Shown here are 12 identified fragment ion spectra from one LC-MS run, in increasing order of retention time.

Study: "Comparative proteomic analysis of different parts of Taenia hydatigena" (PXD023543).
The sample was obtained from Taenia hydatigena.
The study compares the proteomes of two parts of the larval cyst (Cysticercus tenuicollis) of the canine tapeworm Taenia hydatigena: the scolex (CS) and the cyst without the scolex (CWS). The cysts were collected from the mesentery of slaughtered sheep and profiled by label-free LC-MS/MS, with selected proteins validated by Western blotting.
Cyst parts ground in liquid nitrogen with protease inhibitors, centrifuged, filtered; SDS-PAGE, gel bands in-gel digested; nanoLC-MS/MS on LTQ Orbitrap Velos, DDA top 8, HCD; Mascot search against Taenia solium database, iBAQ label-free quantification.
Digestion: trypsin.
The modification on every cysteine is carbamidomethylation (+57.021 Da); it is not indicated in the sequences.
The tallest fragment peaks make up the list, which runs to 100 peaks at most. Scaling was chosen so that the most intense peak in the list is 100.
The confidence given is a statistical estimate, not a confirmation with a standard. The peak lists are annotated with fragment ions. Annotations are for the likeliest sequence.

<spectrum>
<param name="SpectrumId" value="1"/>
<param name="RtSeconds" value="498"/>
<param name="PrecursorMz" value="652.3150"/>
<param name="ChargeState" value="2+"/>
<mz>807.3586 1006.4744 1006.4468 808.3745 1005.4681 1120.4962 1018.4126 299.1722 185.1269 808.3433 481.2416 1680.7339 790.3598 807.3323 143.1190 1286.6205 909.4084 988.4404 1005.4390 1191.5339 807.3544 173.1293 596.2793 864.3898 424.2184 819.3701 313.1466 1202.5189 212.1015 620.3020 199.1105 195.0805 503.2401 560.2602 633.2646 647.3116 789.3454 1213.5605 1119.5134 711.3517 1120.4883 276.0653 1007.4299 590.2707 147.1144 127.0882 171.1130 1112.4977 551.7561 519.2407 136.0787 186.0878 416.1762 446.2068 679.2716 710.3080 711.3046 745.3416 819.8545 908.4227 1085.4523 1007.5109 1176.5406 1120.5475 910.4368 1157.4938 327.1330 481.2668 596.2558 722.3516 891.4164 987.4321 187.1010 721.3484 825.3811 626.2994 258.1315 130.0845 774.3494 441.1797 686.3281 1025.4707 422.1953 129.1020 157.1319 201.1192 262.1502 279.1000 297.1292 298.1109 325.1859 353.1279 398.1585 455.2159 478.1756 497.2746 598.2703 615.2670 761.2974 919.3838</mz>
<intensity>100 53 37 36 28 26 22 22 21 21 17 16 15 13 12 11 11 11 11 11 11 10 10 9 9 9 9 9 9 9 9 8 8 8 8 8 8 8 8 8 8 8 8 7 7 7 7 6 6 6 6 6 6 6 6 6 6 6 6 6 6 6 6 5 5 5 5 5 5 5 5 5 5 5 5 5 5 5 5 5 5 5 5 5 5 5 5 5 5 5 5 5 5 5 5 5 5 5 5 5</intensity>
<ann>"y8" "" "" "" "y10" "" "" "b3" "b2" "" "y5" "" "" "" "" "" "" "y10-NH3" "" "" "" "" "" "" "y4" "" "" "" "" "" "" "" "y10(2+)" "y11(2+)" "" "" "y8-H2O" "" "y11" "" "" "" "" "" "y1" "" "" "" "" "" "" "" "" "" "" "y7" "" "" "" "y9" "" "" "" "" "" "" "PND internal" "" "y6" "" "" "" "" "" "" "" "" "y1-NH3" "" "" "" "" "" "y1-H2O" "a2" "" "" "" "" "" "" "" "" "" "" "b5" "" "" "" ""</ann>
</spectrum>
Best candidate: IANPTPNDGGGYK [99%]
Theoretical neutral mass: 1302.6204 Da; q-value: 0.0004

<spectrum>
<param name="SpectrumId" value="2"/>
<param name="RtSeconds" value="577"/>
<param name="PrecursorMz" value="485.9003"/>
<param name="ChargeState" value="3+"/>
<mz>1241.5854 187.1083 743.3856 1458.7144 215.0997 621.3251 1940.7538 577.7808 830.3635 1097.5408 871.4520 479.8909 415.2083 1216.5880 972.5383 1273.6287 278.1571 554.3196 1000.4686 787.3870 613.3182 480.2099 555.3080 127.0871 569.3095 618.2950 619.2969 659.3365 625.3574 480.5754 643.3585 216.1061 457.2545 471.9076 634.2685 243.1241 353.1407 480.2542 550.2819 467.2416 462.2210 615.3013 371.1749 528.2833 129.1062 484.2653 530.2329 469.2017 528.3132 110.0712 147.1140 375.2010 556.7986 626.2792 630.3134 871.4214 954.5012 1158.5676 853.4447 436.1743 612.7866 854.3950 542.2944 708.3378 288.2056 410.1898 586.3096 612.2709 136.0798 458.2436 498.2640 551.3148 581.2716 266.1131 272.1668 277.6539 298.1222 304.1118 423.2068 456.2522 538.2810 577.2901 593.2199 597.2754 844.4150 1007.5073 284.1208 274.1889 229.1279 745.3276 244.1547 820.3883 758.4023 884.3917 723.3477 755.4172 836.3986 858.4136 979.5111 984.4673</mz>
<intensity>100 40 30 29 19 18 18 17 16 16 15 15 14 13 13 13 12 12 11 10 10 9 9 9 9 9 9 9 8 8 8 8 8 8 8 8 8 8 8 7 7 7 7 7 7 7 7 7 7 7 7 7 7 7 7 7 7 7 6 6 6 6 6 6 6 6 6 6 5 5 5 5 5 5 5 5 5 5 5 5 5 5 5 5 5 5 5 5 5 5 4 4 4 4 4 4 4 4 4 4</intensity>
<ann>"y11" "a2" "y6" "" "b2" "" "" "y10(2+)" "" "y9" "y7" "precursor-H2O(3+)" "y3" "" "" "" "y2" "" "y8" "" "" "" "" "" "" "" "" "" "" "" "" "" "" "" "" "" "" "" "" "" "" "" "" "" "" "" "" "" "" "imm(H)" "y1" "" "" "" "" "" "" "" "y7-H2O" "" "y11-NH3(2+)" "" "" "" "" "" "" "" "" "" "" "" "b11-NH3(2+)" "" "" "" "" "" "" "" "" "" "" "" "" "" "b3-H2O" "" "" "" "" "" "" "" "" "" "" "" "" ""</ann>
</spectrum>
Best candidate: DVSGPEQSQLHMK [99%]
Theoretical neutral mass: 1454.6824 Da; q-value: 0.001

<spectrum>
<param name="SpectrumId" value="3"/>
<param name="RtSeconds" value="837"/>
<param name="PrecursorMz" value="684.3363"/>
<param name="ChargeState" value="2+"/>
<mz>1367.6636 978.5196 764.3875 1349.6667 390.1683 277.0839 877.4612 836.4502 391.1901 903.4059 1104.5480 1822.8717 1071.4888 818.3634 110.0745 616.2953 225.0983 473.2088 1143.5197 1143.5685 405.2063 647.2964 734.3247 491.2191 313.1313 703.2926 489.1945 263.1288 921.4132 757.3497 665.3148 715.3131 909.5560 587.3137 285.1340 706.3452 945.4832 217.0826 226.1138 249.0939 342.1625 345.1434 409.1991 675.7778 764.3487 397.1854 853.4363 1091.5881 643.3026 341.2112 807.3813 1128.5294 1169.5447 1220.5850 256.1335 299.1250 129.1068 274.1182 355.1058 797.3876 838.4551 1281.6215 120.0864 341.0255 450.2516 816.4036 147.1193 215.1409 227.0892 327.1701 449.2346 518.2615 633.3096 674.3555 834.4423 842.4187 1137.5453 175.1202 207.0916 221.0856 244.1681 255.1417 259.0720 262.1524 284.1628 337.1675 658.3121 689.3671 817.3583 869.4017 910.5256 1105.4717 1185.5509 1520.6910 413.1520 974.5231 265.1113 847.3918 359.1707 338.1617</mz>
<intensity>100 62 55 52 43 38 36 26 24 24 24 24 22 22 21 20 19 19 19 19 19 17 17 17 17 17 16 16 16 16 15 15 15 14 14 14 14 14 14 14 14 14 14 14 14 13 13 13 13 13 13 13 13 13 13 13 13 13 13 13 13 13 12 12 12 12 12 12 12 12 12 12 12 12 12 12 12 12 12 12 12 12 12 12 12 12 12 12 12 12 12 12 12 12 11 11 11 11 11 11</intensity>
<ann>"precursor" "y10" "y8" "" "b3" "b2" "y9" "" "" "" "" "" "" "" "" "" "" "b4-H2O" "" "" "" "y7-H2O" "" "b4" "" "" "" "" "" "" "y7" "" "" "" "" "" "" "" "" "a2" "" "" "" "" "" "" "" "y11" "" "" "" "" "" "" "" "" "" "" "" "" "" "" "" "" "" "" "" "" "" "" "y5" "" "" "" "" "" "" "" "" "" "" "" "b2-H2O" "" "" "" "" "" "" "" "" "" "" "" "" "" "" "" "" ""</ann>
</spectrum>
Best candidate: M(ox)ELTIVSEGSASK [99%]
Theoretical neutral mass: 1366.6650 Da; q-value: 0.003; Source protein: Severin (TASK_LOCUS8783, A0A0R3WDE3)

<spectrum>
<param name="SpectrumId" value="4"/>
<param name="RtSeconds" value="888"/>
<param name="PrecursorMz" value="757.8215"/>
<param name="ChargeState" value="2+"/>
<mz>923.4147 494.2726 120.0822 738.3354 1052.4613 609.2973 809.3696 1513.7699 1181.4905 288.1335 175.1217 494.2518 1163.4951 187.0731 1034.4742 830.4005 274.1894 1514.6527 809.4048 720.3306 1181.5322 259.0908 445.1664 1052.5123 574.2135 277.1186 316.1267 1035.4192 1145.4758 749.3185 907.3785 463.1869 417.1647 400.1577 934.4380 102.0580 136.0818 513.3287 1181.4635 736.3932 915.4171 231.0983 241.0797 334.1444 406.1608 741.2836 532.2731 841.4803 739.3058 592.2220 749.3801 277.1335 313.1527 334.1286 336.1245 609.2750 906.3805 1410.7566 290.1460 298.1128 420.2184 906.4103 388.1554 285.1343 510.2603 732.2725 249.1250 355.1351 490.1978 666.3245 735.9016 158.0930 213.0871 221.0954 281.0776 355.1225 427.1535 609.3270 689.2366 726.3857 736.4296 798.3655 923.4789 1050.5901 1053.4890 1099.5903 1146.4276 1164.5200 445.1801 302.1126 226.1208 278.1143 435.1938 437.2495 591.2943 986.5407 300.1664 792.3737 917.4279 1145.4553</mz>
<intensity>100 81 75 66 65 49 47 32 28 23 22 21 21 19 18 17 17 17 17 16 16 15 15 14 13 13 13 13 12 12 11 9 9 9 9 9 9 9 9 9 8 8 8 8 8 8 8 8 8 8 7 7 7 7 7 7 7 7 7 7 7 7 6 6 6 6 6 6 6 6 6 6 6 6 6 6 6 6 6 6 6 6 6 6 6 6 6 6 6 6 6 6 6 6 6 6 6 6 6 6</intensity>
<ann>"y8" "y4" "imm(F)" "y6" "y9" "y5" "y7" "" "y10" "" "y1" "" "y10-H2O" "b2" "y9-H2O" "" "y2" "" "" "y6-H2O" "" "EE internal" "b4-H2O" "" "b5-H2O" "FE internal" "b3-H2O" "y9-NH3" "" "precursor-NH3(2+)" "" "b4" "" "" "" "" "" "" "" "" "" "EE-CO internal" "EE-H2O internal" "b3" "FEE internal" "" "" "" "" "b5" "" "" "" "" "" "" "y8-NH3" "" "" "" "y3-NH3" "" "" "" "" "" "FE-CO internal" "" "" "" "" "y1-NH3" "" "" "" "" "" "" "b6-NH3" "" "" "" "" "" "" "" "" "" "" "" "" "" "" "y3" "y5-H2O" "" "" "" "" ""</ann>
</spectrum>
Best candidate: EGFEENAEDGYVR [99%]
Theoretical neutral mass: 1513.6321 Da; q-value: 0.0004; Source protein: Methyltransf_11 domain-containing protein (TASK_LOCUS5417, A0A0R3W5L4)

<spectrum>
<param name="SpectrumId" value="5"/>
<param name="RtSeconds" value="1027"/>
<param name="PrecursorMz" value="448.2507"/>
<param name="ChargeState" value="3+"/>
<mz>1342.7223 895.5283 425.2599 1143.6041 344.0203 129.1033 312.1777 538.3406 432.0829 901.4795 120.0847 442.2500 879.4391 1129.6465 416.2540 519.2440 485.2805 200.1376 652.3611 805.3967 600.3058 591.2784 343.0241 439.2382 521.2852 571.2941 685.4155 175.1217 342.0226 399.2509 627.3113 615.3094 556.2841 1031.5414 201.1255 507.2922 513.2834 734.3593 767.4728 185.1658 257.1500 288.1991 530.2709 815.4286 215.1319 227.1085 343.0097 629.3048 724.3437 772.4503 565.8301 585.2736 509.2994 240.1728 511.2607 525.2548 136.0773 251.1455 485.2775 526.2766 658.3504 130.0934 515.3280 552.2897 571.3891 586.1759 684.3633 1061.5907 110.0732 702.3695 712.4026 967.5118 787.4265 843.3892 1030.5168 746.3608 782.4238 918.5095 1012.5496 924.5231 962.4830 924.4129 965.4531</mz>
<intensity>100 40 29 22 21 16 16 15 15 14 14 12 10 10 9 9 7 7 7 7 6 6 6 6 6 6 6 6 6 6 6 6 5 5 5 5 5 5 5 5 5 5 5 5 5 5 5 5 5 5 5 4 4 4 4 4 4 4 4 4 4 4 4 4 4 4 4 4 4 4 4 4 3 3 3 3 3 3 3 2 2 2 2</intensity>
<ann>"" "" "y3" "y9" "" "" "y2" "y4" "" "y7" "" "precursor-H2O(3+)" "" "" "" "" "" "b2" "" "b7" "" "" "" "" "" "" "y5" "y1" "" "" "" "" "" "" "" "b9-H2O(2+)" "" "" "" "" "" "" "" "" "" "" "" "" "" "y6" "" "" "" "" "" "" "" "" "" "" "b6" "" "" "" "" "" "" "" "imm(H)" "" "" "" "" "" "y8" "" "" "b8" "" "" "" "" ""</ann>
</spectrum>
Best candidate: AKLEESFLLHR [90%]
Theoretical neutral mass: 1341.7405 Da; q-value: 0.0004

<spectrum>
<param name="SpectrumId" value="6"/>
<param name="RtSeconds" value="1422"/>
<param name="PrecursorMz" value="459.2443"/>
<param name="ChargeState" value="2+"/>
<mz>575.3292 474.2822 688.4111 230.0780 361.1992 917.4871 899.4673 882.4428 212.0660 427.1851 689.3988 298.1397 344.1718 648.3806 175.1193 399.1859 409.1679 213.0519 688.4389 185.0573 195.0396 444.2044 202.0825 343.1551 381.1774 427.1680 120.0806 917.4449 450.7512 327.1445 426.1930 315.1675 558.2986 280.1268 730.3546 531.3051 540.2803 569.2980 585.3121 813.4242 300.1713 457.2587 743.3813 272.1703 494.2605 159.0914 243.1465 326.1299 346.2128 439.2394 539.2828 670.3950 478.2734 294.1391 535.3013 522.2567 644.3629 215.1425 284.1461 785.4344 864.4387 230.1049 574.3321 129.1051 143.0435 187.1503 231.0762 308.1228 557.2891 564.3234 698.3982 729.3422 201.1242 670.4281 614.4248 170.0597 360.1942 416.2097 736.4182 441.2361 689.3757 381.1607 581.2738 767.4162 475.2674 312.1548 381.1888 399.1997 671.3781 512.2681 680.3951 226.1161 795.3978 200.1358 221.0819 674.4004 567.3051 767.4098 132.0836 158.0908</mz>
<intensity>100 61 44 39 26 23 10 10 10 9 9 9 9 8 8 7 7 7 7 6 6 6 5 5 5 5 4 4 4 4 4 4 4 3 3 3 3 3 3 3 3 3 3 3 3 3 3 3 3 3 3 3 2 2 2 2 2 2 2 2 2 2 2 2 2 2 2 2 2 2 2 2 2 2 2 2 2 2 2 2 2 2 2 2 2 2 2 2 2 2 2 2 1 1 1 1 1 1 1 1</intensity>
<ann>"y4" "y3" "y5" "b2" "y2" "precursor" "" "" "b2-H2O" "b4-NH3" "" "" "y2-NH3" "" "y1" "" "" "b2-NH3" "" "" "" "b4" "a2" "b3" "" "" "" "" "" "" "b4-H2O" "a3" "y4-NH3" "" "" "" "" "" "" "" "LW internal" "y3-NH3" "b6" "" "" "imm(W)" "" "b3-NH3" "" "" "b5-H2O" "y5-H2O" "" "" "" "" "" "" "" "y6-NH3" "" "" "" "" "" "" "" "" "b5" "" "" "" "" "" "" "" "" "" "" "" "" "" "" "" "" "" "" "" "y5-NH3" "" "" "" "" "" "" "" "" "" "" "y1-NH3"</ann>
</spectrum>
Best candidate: DNLTLWR [98%]
Theoretical neutral mass: 916.4767 Da; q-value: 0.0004

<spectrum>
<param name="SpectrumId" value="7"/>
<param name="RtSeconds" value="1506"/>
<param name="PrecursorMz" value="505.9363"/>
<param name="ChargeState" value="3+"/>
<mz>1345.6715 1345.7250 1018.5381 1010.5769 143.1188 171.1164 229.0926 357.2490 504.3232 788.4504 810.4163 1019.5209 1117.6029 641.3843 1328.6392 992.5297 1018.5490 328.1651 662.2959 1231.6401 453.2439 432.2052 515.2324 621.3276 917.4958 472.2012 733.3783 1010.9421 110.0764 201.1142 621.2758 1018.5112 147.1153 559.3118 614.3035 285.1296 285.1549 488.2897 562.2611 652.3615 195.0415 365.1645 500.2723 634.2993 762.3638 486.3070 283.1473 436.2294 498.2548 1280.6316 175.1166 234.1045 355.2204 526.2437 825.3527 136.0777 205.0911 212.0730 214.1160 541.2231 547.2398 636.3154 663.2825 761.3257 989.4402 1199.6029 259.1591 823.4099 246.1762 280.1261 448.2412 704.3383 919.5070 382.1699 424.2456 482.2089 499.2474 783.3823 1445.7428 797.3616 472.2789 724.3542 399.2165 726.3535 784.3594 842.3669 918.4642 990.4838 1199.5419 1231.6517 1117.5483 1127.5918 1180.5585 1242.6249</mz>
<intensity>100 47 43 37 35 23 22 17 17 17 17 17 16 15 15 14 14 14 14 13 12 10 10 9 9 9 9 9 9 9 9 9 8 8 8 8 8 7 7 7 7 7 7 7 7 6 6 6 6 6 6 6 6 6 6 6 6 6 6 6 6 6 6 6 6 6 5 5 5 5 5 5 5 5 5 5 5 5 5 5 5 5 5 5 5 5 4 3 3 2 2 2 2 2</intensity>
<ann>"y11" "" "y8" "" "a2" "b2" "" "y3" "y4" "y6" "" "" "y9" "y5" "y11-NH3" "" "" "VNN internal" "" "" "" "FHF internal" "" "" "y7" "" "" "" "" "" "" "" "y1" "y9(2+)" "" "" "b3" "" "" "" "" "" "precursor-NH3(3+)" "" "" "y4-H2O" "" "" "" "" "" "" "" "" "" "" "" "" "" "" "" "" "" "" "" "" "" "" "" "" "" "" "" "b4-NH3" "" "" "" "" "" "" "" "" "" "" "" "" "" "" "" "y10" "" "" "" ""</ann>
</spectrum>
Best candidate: AVNNVTEFHFPIK [99%]
Theoretical neutral mass: 1514.7882 Da; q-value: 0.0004; Source protein: Glutamate dehydrogenase (TASK_LOCUS1354, A0A0R3VVE4)

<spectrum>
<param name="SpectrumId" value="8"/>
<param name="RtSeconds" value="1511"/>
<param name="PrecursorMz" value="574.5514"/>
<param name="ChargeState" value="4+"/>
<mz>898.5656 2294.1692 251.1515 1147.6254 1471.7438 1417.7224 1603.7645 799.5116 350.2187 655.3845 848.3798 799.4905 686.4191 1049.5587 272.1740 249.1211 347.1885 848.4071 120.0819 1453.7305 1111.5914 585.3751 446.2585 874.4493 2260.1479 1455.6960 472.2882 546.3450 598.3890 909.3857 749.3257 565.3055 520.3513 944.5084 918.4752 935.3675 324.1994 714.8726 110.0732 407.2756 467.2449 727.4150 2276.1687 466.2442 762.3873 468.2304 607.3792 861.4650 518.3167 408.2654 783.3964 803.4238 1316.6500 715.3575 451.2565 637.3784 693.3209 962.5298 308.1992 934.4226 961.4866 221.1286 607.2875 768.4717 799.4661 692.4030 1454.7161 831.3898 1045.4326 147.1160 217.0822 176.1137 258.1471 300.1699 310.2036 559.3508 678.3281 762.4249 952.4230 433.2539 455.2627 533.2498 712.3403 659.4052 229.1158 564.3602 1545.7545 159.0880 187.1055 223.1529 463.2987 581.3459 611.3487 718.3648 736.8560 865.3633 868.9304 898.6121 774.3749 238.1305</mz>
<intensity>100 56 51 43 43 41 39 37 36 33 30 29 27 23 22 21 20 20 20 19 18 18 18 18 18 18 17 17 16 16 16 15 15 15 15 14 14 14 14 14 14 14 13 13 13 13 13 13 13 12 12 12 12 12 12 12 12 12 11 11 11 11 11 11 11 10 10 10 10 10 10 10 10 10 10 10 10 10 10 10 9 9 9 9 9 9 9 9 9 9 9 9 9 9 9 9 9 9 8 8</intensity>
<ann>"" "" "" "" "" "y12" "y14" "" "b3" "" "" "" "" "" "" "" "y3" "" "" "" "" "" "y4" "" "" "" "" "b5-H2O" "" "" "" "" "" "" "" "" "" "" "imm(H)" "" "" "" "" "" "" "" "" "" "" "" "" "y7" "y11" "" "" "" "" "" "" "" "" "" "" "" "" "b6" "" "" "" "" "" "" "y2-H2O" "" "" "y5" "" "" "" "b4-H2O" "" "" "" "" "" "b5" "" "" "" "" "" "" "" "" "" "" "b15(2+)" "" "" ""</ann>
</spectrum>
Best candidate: LVHTLQGETDRLEDELVAEK [90%]
Theoretical neutral mass: 2294.1754 Da; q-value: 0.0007; Source protein: Tropomyosin (TcWFU_002637, A0ABR4Q7U8)

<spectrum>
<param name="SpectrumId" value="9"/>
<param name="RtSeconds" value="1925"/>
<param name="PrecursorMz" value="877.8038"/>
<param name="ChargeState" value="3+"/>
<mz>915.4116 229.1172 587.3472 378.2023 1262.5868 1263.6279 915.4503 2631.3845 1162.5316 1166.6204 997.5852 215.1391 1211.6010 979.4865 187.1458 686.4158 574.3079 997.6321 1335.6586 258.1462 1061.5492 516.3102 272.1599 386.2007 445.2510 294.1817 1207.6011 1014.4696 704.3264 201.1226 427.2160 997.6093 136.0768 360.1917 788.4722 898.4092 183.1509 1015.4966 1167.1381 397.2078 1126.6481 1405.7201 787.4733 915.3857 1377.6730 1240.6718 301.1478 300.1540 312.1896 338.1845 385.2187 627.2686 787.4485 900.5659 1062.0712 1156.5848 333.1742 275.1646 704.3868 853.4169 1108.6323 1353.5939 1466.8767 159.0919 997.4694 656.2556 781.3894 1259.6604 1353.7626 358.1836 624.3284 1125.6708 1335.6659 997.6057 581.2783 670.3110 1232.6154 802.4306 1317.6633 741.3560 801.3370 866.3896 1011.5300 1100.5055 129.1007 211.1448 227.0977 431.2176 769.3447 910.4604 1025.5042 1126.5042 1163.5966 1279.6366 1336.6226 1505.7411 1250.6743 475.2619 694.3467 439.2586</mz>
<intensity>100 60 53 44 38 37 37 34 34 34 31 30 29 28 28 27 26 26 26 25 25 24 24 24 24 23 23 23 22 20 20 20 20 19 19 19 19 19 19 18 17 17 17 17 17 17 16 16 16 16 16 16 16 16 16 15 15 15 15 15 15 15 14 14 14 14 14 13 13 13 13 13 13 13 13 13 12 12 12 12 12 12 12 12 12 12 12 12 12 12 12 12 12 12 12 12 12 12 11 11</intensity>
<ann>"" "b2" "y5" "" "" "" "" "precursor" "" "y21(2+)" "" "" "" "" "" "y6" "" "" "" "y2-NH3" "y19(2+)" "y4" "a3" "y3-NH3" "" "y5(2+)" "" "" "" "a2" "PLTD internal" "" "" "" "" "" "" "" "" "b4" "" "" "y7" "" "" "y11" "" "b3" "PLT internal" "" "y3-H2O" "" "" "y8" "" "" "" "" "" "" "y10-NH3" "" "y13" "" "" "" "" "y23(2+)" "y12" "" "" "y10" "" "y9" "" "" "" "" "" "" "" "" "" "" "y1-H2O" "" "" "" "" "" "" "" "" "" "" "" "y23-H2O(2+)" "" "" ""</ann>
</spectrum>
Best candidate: IDAPLTDSQSHLLDQPLTVALQQK [99%]
Theoretical neutral mass: 2630.3915 Da; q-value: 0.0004; Source protein: Spectrin alpha chain (TcWFU_008185, A0ABR4QHQ2)
Another precursor seems to contribute: TIYLTFVPDEEVGGGR (2+), giving b2 215.14, b3 378.20, y5 445.25, y9 915.41, y12 1262.59

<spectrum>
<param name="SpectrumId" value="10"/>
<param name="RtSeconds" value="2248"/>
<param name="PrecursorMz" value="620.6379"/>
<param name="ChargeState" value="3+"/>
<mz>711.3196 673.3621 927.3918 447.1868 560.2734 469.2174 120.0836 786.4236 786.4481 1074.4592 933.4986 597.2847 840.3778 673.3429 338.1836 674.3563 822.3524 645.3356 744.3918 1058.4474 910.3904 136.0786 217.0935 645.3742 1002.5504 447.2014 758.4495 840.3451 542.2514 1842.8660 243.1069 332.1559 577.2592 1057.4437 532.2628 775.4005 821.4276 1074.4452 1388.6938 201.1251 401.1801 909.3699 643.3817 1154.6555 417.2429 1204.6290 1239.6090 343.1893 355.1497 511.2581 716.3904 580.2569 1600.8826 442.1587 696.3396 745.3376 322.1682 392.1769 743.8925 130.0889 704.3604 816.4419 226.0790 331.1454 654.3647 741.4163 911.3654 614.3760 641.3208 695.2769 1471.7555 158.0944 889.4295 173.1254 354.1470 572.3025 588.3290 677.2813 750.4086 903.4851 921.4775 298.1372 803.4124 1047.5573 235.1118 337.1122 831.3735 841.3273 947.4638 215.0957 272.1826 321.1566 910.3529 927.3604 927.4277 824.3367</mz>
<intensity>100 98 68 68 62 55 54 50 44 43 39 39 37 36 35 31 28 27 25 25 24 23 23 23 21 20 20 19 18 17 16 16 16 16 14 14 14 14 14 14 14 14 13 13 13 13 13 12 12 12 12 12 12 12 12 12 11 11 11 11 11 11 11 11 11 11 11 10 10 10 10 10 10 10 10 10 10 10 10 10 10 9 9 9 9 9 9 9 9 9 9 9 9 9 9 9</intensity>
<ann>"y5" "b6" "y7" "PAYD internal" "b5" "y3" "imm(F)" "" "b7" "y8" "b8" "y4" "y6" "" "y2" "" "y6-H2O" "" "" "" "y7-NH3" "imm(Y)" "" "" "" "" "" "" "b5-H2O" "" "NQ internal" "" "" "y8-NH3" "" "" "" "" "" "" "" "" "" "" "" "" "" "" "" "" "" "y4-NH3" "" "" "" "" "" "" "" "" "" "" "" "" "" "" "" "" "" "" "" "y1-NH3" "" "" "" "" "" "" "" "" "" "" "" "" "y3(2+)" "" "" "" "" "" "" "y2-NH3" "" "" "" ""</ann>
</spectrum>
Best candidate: IPAYDLLFSENQMYR [99%]
Theoretical neutral mass: 1858.8924 Da; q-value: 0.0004; Source protein: Myoferlin (TASK_LOCUS4243, A0A0R3W2Z5)

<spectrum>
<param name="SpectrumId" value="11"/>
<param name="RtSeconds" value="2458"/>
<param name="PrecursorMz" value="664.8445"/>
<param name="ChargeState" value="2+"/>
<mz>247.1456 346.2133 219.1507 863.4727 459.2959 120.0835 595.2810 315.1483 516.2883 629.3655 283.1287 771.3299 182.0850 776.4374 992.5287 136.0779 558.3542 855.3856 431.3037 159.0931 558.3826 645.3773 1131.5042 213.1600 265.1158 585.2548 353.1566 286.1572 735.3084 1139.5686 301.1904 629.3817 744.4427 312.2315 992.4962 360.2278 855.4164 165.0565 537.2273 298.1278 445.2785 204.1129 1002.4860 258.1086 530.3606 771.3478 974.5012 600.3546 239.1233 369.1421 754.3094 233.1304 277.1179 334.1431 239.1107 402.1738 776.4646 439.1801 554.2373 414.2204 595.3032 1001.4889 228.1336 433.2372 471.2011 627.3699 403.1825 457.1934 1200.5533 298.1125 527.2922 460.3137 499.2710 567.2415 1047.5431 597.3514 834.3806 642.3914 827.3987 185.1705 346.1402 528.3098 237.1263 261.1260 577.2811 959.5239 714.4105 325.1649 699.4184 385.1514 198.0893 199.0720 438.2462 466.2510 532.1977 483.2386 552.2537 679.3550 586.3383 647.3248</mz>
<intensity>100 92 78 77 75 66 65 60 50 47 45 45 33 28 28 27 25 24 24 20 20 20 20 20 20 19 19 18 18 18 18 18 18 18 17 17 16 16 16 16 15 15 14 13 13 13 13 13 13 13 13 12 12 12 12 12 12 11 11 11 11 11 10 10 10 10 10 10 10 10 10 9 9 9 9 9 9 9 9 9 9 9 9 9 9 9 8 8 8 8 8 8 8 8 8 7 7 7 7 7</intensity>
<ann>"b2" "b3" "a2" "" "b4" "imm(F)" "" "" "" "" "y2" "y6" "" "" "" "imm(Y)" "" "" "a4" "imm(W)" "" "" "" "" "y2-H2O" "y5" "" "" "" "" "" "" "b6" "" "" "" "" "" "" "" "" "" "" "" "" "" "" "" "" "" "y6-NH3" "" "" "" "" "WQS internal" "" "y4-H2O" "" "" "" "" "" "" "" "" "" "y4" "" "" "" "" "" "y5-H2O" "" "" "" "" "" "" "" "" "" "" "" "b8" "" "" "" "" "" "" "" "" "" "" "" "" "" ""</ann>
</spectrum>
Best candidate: FVVLVWQSSTY [99%]
Theoretical neutral mass: 1327.6812 Da; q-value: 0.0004

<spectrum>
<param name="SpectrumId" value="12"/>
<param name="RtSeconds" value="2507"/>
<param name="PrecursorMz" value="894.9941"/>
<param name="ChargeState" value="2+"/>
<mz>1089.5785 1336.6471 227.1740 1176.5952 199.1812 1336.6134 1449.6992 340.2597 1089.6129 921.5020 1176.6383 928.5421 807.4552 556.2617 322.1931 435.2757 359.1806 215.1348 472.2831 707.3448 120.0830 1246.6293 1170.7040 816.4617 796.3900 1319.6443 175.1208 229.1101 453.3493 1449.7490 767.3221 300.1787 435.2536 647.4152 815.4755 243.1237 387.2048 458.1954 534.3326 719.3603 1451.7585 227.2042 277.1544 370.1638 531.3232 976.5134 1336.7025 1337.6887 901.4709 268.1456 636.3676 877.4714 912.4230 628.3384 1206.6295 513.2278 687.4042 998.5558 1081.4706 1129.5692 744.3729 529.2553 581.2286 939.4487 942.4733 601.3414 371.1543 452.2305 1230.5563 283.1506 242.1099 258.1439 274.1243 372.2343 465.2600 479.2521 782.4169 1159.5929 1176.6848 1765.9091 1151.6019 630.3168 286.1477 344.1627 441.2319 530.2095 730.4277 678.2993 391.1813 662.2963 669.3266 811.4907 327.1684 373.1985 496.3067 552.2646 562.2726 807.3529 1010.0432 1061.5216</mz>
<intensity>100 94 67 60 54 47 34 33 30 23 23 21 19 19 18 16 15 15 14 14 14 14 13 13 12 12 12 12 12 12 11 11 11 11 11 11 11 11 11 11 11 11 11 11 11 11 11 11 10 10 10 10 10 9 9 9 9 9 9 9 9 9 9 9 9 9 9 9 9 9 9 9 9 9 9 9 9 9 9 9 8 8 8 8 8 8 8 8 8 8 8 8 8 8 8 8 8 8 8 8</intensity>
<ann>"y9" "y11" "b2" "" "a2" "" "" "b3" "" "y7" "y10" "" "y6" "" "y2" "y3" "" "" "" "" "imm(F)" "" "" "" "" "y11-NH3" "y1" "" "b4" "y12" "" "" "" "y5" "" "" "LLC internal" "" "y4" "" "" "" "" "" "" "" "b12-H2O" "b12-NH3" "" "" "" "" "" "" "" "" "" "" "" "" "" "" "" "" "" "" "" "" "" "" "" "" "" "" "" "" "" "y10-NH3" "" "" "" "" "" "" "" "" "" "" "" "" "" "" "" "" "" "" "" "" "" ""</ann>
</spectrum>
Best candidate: IILLCSPANCLVIFR [99%]
Theoretical neutral mass: 1787.9790 Da; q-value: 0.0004; Source protein: A-kinase anchor protein 2-like (TASK_LOCUS601, A0A158R6P0)